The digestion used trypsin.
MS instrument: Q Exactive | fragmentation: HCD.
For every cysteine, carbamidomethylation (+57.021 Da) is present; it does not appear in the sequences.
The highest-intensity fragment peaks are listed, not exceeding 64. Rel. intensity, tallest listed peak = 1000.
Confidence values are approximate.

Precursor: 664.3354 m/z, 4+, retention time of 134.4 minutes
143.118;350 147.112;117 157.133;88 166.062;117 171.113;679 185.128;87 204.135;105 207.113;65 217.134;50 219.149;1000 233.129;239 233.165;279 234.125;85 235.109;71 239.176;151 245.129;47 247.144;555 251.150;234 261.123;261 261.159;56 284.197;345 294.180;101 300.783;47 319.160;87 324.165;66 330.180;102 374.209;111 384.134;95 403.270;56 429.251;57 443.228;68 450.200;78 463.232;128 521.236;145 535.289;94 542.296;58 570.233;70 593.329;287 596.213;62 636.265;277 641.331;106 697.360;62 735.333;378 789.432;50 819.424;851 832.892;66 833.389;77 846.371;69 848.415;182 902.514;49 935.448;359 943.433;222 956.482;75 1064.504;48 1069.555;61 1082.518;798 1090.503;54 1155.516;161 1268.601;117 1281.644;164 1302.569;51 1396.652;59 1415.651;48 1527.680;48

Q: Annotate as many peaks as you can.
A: y1 at 147.112; y2 at 294.180; y5 at 593.329; y7 at 819.424; y8 at 956.482; y9 at 1069.555; y9^2 at 535.289; y11 at 1281.644; y11^2 at 641.331; y14^2 at 832.892; b2 at 171.113; b3 at 284.197; a2 at 143.118; internal-SVH at 324.165; internal-PYL at 374.209; internal-HMD at 384.134; internal-ALFP at 429.251; internal-PDIH at 463.232; y14^2 iso1 at 833.389

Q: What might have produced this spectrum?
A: VALFPYLSVHMDPDIHPEPTTFK
Estimated confidence: very likely, 90%

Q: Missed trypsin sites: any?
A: It has none.

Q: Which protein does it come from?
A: Cytochrome P450 family 8 subfamily B member 1 (Cyp8b1, G3V8J2), residues 380 to 402 (not unique: other genes encoding it, 1).

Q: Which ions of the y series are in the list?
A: y1, y2, y5, y7, y8, y9, y11 and y14.